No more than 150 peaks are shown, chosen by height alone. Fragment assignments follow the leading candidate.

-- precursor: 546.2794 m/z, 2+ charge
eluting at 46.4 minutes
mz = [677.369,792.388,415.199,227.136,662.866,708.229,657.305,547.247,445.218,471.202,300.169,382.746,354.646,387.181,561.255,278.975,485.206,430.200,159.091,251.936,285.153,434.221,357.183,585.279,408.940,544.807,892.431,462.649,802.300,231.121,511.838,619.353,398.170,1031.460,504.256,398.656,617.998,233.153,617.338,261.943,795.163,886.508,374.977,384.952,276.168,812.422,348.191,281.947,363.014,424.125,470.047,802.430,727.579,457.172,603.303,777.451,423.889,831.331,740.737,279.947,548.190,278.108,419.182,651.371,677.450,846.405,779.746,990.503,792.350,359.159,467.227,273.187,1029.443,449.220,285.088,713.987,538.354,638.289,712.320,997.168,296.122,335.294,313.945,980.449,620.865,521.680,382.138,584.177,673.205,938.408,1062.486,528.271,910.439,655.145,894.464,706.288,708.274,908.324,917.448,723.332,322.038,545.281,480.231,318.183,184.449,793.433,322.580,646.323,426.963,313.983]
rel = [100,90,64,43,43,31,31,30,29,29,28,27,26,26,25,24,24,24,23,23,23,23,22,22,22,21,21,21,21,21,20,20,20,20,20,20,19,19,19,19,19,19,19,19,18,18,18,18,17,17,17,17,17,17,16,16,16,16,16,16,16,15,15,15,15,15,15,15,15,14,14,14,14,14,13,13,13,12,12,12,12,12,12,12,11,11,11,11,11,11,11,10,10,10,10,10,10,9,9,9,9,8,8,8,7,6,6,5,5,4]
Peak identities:
276.168	y2
677.369	y7
792.388	y8
300.169	b2
415.199	b3
917.448	b9
159.091	immonium W
Peptide: LWDLGSGSTR [doubtful]

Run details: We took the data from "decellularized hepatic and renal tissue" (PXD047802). Species sampled: Mus musculus. Digestion enzyme: trypsin. Instrument | impact II.